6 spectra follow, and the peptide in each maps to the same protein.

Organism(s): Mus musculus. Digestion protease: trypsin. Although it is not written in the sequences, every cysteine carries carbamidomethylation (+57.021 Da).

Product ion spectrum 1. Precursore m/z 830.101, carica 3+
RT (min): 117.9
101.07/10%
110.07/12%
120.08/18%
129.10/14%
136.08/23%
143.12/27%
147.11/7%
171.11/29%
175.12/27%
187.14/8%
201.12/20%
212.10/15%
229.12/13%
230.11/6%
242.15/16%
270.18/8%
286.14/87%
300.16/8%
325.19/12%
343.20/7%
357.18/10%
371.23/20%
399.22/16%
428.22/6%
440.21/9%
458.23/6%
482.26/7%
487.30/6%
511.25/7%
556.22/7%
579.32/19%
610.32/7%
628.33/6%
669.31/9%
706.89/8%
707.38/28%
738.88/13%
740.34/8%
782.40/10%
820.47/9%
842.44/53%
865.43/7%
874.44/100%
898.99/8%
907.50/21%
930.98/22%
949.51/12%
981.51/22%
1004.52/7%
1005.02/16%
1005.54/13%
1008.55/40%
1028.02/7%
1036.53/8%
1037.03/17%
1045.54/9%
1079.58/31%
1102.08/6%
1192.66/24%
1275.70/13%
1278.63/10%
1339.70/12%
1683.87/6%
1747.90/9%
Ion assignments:
mz,ion
175.12,y(1) +R
579.32,y(5)
707.38,y(6) +Q
820.47,y(7) +L
907.50,y(8) +S
1008.55,y(9) +T
1079.58,y(10) +A
1192.66,y(11) +L
1339.70,y(12) +M[+15.9949]
738.88,y(13)^2 +H
782.40,y(14)^2 +S
1747.90,y(16) +PS
874.44,y(16)^2
930.98,y(17)^2 +L
981.51,y(18)^2 +T
1045.54,y(19)^2 +Q
1102.08,y(20)^2 +L
171.11,b(2) +VA
286.14,b(3) +D
399.22,b(4) +L
628.33,b(6) +QT
1275.70,y(12)-64
706.89,y(13)-64^2
842.44,y(16)-64^2
865.43,y(16)-18^2
898.99,y(17)-64^2
949.51,y(18)-64^2
1036.53,y(19)-18^2
1037.03,y(19)-17^2
610.32,b(6)-18
143.12,a(2)
371.23,a(4)
201.12,int. SL
212.10,int. QT-18
229.12,int. DL
230.11,int. QT
242.15,int. LQ
300.16,int. ADL
325.19,int. LQT-18
343.20,int. LQT
357.18,int. DLQ
428.22,int. ADLQ
458.23,int. DLQT
556.22,int. PSSHM[+15.9949]
669.31,int. PSSHM[+15.9949]L
101.07,imm Q
110.07,imm H
120.08,imm F
Top candidate: VADLQTLPSSHM[+15.9949]LATSLQGSFLR
ID confidence: 99%

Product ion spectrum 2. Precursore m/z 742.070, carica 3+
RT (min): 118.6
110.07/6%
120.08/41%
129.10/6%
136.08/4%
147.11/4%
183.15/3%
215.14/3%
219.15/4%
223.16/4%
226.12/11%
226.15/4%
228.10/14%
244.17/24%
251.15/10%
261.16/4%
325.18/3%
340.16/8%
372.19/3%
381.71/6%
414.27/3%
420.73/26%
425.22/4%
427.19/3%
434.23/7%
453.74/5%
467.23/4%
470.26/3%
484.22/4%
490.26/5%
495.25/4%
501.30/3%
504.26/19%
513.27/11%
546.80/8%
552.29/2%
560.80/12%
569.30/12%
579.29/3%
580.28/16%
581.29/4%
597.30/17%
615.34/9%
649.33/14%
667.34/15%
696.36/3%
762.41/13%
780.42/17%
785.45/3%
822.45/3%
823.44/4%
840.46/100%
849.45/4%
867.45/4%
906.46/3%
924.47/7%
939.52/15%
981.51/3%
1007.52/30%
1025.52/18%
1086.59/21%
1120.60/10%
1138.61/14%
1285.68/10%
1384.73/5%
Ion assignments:
mz,ion
147.11,y(1) +K
244.17,y(2) +P
414.27,y(4) +GL
501.30,y(5) +S
615.34,y(6) +N
840.46,y(8) +PQ
420.73,y(8)^2
939.52,y(9) +V
470.26,y(9)^2
1086.59,y(10) +F
251.15,b(2) +HL
667.34,b(6)
780.42,b(7) +I
867.45,b(8) +S
434.23,b(8)^2
924.47,b(9) +G
1025.52,b(10) +T
513.27,b(10)^2
1138.61,b(11) +L
1285.68,b(12) +F
1384.73,b(13) +V
129.10,y(1)-18
226.15,y(2)-18
822.45,y(8)-18
823.44,y(8)-17
649.33,b(6)-18
762.41,b(7)-18
381.71,b(7)-18^2
849.45,b(8)-18
425.22,b(8)-18^2
906.46,b(9)-18
453.74,b(9)-18^2
1007.52,b(10)-18
504.26,b(10)-18^2
1120.60,b(11)-18
560.80,b(11)-18^2
223.16,a(2)
215.14,int. LT
226.12,int. PQ
261.16,int. LF
340.16,int. PQN
372.19,int. NSGL
427.19,int. PQNS
484.22,int. PQNSG
597.30,int. PQNSGL
110.07,imm H
120.08,imm F
Top candidate: HLTDLSISGTLFVPQNSGLPK
ID confidence: 99%

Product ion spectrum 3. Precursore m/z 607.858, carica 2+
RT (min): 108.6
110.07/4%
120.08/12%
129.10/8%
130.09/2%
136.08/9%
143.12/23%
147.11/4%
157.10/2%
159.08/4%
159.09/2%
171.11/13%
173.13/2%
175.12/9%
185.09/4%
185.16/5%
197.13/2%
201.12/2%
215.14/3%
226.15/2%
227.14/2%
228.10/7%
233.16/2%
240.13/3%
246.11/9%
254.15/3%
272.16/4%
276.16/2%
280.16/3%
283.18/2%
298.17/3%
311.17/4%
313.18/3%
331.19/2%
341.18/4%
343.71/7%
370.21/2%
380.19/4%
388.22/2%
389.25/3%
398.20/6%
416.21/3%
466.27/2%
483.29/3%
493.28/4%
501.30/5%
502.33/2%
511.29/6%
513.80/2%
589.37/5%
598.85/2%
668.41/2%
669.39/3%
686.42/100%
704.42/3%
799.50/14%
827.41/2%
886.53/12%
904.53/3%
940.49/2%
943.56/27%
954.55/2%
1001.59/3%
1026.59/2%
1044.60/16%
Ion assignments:
mz,ion
175.12,y(1) +R
276.16,y(2) +T
389.25,y(3) +L
502.33,y(4) +L
589.37,y(5) +S
686.42,y(6) +P
343.71,y(6)^2
799.50,y(7) +L
886.53,y(8) +S
943.56,y(9) +G
1044.60,y(10) +T
171.11,b(2) +GL
272.16,b(3) +T
416.21,b(5) +GS
668.41,y(6)-18
669.39,y(6)-17
1026.59,y(10)-18
513.80,y(10)-18^2
254.15,b(3)-18
311.17,b(4)-18
398.20,b(5)-18
511.29,b(6)-18
143.12,a(2)
388.22,a(5)
598.85,prec-18^2
157.10,int. PS-28
159.08,int. TG
173.13,int. SL-28
185.09,int. PS
197.13,int. LT-18
201.12,int. SL
215.14,int. LT
228.10,int. TGS-18
246.11,int. TGS
280.16,int. SLP-18
298.17,int. SLP
Top candidate: GLTGSLPSLLTR
ID confidence: 99%

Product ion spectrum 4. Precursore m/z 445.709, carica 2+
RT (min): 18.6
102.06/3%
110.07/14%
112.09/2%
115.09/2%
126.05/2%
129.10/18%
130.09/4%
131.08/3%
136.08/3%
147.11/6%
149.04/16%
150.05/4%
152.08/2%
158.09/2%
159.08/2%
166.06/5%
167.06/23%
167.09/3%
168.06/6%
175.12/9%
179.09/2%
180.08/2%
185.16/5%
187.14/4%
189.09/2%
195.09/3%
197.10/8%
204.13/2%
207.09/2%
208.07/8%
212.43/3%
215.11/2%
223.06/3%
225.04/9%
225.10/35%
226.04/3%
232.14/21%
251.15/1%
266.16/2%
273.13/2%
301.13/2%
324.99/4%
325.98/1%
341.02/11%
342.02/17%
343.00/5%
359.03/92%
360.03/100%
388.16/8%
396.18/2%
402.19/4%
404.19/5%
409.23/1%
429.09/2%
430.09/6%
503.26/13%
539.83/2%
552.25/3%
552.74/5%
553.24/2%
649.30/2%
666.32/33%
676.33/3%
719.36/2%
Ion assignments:
mz,ion
175.12,y(1) +R
232.14,y(2) +G
404.19,y(4) +GD
503.26,y(5) +V
666.32,y(6) +Y
402.19,y(7)^2 +H
225.10,b(2) +SH
388.16,b(3) +Y
158.09,y(1)-17
215.11,y(2)-17
649.30,y(6)-17
207.09,b(2)-18
197.10,a(2)
110.07,imm H
112.09,imm R-17
136.08,imm Y
Top candidate: SHYVGDGR
ID confidence: 99%

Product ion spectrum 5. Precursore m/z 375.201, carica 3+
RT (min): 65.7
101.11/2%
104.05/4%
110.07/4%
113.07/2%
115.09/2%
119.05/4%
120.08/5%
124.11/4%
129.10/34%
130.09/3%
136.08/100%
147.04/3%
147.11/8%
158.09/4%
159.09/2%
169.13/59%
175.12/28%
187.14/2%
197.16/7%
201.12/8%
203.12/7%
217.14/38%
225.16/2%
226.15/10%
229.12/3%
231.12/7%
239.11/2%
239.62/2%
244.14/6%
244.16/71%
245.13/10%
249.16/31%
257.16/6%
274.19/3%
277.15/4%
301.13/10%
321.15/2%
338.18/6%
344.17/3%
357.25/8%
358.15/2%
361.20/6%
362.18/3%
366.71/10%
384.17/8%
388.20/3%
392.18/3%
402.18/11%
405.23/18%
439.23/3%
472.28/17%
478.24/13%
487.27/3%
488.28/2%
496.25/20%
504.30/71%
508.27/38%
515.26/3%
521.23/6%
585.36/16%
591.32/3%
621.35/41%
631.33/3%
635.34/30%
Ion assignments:
mz,ion
175.12,y(1) +R
338.18,y(2) +Y
439.23,y(3) +T
496.25,y(4) +G
301.13,b(2) +YH
402.18,b(3) +T
515.26,b(4) +L
158.09,y(1)-17
321.15,y(2)-17
478.24,y(4)-18
239.62,y(4)-18^2
591.32,y(5)-18
384.17,b(3)-18
487.27,a(4)
110.07,imm H
136.08,imm Y
Top candidate: YHTLLGTYR
ID confidence: 99%

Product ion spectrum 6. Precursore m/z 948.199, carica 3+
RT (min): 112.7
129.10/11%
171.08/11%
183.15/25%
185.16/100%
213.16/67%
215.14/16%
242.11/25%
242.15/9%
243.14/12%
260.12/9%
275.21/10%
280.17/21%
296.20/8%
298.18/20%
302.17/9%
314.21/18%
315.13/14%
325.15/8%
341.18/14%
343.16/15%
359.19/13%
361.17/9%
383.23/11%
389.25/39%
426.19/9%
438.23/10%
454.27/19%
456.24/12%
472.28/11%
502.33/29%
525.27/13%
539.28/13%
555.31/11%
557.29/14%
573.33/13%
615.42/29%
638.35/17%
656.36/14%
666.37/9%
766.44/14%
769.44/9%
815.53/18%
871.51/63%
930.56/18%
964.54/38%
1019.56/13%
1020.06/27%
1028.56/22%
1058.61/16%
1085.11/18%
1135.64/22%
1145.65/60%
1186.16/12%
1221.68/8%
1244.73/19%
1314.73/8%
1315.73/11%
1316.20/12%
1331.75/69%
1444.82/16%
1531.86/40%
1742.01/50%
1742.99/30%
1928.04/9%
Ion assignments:
mz,ion
275.21,y(2) +KK
389.25,y(3) +N
502.33,y(4) +I
615.42,y(5) +L
815.53,y(7) +TV
930.56,y(8) +D
1058.61,y(9) +Q
1145.65,y(10) +S
1244.73,y(11) +V
1331.75,y(12) +S
666.37,y(12)^2
1444.82,y(13) +I
1531.86,y(14) +S
766.44,y(14)^2
1742.01,y(16) +PI
871.51,y(16)^2
1928.04,y(18) +GE
964.54,y(18)^2
1028.56,y(19)^2 +Q
1085.11,y(20)^2 +L
1135.64,y(21)^2 +T
1186.16,y(22)^2 +T
1221.68,y(23)^2 +A
1315.73,y(25)^2 +TS
213.16,b(2) +VI
314.21,b(3) +T
472.28,b(5) +SA
573.33,b(6) +T
129.10,y(1)-18
1314.73,y(12)-17
1019.56,y(19)-18^2
1020.06,y(19)-17^2
296.20,b(3)-18
383.23,b(4)-18
454.27,b(5)-18
555.31,b(6)-18
656.36,b(7)-18
769.44,b(8)-18
185.16,a(2)
215.14,int. IT
242.11,int. TSA-18
242.15,int. LQ
243.14,int. NK
260.12,int. TSA
280.17,int. PIS-18
298.18,int. PIS
315.13,int. QGE
361.17,int. TSAT
Top candidate: VITSATTLQGEPISISVSQDTVLINKK
ID confidence: 99%

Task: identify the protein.
Stabilin-2 (Stab2, Q8R4U0).